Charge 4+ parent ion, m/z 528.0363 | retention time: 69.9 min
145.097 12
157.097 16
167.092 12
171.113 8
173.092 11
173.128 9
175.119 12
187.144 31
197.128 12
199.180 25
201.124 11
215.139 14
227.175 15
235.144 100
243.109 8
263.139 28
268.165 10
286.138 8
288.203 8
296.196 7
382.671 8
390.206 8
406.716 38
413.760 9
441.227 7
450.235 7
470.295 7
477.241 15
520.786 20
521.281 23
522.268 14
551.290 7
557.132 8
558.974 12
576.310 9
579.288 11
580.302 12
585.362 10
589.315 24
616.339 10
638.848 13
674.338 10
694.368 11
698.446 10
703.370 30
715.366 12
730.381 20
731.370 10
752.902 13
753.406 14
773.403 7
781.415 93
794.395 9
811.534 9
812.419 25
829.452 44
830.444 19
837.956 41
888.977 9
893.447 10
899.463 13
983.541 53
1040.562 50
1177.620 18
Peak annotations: {"AT-CO internal": 145.10, "GV internal": 157.10, "VA internal": 171.11, "AT internal": 173.09, "TL-CO internal": 187.14, "TL-H2O internal": 197.13, "TL internal": 215.14, "a2": 235.14, "b2": 263.14, "GVE internal": 286.14, "y9 2+": 520.79, "y14 3+": 521.28, "y15 3+": 558.97, "y10 2+": 589.32, "y17 3+": 616.34, "y11 2+": 638.85, "y12-H2O 2+": 694.37, "y12 2+": 703.37, "y13 2+": 752.90, "y13 2+ isotope": 753.41, "y14 2+": 781.42, "y7-H2O": 812.42, "y15 2+": 837.96, "y9": 1040.56, "y10": 1177.62}
Putative peptide: YVATLGVEVHPLVFHTNRG
Confidence: high
Other possibilities: -
Modified residues: none
Elemental formula: C97H149N27O26
Monoisotopic mass: 2108.1167 Da
Mass error: -0.3 ppm
Backbone bonds with an ion: 8 of 18
From protein: GTP-binding nuclear protein Ran (RAN, P62826)
Location: 39-57
Protein's organism: Homo sapiens
Observed mass: 2108.116 Da

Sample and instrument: The sample originates from Homo sapiens. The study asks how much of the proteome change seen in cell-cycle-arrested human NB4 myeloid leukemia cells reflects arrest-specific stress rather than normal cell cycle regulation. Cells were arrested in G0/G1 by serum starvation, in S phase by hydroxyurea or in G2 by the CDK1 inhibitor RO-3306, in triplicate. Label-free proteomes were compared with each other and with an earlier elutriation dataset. Sample details: strain: NB4; material: cells; medium: RPMI-1640; method: label-free nanoLC-MS/MS, Q Exactive, Top10 HCD. Fragmentation was done with HCD.